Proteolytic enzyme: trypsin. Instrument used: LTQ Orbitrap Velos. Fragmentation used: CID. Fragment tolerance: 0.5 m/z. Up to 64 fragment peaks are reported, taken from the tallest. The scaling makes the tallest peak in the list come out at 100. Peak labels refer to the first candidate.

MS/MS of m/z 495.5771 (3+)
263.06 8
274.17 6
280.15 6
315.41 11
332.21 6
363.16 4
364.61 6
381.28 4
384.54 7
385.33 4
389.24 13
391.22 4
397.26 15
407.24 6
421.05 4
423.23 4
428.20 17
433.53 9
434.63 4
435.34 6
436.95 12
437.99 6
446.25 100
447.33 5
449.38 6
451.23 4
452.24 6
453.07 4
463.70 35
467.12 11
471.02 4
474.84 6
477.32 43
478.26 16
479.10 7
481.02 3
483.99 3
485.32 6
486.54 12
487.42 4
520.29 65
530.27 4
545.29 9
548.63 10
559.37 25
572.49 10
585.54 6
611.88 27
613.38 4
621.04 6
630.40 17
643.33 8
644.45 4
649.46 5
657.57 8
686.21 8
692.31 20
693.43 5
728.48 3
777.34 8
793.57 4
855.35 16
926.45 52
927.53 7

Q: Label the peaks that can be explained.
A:
274.17,y(2) +VR
389.24,y(3) +D
446.25,y(4) +G
559.37,y(5) +I
630.40,y(6) +A
793.57,y(7) +Y
397.26,y(7)^2+
611.88,y(11)^2+
263.06,b(2) +FD
545.29,b(5) +PNA
692.31,b(6) +F
855.35,b(7) +Y
926.45,b(8) +A
463.70,b(8)^2+
520.29,b(9)^2+ +I
548.63,b(10)^2+ +G
332.21,a(3)
428.20,b(7)^2+ or y(4)-H2O
447.33,y(4) isotope
693.43,b(6) isotope
927.53,b(8) isotope

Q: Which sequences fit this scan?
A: {"FDPNAFYAIGDVR": "99%"}

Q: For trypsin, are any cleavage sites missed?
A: None.